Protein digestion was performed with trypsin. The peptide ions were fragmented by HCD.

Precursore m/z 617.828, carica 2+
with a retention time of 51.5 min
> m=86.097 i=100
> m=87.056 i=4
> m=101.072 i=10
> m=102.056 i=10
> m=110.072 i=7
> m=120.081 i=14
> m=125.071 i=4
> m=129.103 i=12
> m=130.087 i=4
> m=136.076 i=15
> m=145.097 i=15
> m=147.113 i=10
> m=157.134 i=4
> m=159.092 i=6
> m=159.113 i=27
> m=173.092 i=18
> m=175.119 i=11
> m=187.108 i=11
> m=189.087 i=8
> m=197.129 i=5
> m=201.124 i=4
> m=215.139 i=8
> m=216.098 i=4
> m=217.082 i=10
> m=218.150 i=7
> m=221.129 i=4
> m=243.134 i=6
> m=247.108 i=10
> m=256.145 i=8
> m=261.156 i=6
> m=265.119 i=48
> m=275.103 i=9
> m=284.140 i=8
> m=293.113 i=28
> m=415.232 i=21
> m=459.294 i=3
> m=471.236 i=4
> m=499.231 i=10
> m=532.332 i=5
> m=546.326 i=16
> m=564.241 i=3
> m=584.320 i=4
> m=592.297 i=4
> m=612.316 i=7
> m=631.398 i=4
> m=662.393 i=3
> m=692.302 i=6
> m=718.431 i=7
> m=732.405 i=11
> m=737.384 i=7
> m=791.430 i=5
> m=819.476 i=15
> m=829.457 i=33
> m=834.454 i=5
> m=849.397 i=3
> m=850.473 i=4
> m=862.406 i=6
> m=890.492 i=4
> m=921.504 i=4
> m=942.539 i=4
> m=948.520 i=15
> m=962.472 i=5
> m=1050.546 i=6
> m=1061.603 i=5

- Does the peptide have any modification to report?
  No.

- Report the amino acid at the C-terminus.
  The residue is lysine (K).

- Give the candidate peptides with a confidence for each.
  EYLPWSGAIAK
Match probability: 99%

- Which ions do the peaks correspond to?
  y1 = 147.113 | y2 = 218.150 | y5 = 459.294 | y6 = 546.326 | y7 = 732.405 | y8 = 829.457 | y8++ = 415.232 | y9 = 942.539 | b2 = 293.113 | y1-H2O = 129.103 | y1-NH3 = 130.087 | y2-NH3 = 201.124 | b2-H2O = 275.103 | a1 = 102.056 | a2 = 265.119 | internal SGA = 216.098 | internal PW-CO = 256.145 | internal PW = 284.140 | internal PWSGA = 499.231 | internal PWSGAI = 612.316 | immonium L/I = 86.097 | immonium Y = 136.076 | immonium W = 159.092

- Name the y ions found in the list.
  y1, y2, y5, y6, y7, y8 and y9.

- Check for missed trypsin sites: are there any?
  No site was missed.